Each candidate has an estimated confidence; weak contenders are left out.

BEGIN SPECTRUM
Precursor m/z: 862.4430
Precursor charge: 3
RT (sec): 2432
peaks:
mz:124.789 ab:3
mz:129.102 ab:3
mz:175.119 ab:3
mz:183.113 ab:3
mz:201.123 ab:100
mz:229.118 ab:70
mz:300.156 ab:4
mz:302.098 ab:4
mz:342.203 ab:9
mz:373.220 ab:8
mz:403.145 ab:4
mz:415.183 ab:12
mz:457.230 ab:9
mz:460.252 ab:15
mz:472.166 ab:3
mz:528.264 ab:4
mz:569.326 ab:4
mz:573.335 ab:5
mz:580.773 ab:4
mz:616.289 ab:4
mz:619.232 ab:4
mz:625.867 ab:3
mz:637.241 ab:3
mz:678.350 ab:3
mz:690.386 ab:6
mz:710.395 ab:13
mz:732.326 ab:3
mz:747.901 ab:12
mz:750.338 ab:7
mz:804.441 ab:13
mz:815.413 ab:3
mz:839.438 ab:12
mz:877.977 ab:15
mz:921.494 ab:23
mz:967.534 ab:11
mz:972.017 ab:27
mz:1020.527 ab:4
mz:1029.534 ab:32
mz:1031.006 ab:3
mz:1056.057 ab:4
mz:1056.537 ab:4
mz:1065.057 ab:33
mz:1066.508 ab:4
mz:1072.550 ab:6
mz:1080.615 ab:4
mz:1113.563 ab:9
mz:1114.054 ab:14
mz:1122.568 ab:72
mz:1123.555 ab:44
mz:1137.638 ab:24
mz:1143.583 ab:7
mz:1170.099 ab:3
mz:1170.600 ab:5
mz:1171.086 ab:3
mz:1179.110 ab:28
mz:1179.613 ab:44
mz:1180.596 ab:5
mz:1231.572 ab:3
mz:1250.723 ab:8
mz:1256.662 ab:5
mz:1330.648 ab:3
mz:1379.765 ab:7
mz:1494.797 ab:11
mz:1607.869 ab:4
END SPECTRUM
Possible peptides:
* DIIDADTSFIDEIGLKEHLSPTR	0.99
Modified residues: none
Elemental formula: C113H181N29O40
Explained intensity: 84%
Cleavages seen: 20 of 22
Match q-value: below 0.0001
Precursor neutral mass: 2584.307 Da
Order not fixed by the main ion series: D1-I2, P21-T22
Peak labels: 201.123 -> a2, 1122.568 -> y20^2, 229.118 -> b2, 1179.613 -> y21^2 M+1, 1065.057 -> y19^2, 1029.534 -> y18^2, 1179.110 -> y21^2, 972.017 -> y17^2, 1137.638 -> y10, 921.494 -> y16^2, 877.977 -> y15^2, 460.252 -> y4, 1114.054 -> y20-NH3^2, 804.441 -> y14^2, 710.395 -> y6, 839.438 -> y7, 747.901 -> y13^2, 415.183 -> int(IDAD), 1494.797 -> y13, 967.534 -> y8, 1113.563 -> y20-H2O^2, 457.230 -> b4, 342.203 -> b3, 1250.723 -> y11, 373.220 -> y3, 1379.765 -> y12, 690.386 -> y12^2, 1170.600 -> y21-NH3^2, 573.335 -> y5, 302.098 -> int(DAD), 1056.537 -> y19-NH3^2, 1020.527 -> y18-H2O^2, 300.156 -> int(IDA), 569.326 -> y10^2, 1080.615 -> y9, 528.264 -> b5, 1607.869 -> y14, 403.145 -> int(DADT), 625.867 -> y11^2, 1170.099 -> y21-H2O^2, 175.119 -> y1

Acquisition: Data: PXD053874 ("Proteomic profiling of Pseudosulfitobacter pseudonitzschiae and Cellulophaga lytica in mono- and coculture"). Species listed for the study: Cellulophaga lytica and Pseudosulfitobacter pseudonitzschiae. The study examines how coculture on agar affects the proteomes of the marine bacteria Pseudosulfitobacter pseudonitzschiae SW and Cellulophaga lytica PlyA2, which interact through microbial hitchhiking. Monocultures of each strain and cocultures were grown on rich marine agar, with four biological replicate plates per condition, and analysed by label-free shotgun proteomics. Experimental condition: material: cells from agar colonies; medium: RMAR agar (1.2% agar). Enzyme used for proteolysis: trypsin. Spectra were acquired by HCD fragmentation; the instrument was Orbitrap Exploris 480.